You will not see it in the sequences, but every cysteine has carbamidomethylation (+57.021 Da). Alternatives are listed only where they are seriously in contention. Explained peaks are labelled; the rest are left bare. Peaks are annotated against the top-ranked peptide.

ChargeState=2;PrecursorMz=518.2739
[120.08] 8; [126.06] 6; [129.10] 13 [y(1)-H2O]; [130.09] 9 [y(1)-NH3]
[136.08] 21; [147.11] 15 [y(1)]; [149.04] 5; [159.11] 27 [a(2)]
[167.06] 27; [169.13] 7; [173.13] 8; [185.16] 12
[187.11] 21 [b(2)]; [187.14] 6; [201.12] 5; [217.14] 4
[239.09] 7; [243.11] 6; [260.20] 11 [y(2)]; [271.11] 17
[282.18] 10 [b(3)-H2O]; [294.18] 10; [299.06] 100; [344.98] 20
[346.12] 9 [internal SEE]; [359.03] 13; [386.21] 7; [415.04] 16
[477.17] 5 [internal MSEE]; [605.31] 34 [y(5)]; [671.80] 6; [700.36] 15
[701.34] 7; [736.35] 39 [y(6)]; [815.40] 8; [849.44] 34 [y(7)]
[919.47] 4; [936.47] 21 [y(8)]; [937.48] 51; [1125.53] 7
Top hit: VSLMSEELK
Reliability: confident, 99%
Chemical formula: C44H78N10O16S
Theoretical neutral mass: 1034.5318 Da
Precursor error: +1.4 ppm
Bonds covered: 6 of 8
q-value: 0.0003
Precursor neutral mass: 1034.533 Da
Stretches of unproven order: S5-E7

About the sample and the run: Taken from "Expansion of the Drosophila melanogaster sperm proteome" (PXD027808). Taxonomy: Drosophila melanogaster. Recorded for this sample: strain: w1118; material: sperm from seminal vesicles; time: 7 days old; medium: cornmeal medium. Protease for the digest: trypsin. Instrument used: Q Exactive.